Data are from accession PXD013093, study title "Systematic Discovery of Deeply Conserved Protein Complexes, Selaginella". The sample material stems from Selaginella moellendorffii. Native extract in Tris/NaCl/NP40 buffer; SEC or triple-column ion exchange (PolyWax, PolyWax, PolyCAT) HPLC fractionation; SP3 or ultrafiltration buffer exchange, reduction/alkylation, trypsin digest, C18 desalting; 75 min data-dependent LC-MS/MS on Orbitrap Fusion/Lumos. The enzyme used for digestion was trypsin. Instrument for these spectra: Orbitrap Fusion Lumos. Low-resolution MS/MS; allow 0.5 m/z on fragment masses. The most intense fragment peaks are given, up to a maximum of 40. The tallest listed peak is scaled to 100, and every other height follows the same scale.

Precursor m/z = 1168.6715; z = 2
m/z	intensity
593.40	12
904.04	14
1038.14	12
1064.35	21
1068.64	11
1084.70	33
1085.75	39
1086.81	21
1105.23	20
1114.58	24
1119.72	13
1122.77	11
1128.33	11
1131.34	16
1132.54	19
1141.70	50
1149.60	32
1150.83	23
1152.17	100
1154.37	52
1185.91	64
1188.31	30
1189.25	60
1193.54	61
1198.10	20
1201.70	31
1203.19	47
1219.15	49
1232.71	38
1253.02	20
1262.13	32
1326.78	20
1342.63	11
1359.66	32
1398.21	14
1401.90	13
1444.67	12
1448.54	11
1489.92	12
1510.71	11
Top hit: VIGIDLLSQSLLPAIVELAEDK
Assignment confidence: 60%
Alternative assignments: -
Measured neutral mass: 2335.328 Da
Peaks accounted for: 1084.70 -> y10+, 1198.10 -> y11+, 1398.21 -> y13+, 1253.02 -> b12+, 593.40 -> b6-H2O+, 1122.77 -> b11-NH3+